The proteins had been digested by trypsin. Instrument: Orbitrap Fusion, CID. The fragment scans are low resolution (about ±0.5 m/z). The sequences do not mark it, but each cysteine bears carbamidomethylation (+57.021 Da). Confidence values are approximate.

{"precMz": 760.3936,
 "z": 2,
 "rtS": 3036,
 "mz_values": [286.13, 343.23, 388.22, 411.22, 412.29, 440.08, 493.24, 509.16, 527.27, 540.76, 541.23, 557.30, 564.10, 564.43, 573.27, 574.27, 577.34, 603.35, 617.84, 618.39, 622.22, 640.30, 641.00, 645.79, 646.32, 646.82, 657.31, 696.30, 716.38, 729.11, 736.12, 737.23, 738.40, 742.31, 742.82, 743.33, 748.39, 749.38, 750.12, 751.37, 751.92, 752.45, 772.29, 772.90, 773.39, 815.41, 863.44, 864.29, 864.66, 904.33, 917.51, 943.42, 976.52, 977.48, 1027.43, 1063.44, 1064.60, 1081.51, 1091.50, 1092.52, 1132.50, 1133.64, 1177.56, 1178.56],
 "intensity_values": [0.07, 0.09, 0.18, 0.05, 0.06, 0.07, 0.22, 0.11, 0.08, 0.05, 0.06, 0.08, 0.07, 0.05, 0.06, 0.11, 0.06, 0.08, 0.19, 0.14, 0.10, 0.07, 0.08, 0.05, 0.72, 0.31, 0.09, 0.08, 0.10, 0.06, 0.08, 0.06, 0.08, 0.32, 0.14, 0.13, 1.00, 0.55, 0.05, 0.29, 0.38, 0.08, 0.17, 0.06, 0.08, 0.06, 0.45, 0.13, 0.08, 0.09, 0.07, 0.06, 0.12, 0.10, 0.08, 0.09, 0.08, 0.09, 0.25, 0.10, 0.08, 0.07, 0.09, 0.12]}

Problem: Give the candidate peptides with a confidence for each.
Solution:
- (fo)-TVPGGHQVINTPSGK | probable

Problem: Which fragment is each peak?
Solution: 646.32 (y13(2+)) | 751.37 (parent-18(2+)) | 388.22 (y4) | 716.38 (y7) | 1177.56 (y12-17) | 603.35 (y6) | 1132.50 (b11) | 917.51 (b9) | 440.08 (b5) | 1133.64 (b11+i) | 412.29 (a5) | 815.41 (y8) | 577.34 (b6) | 943.42 (y9) | 540.76 (y10(2+))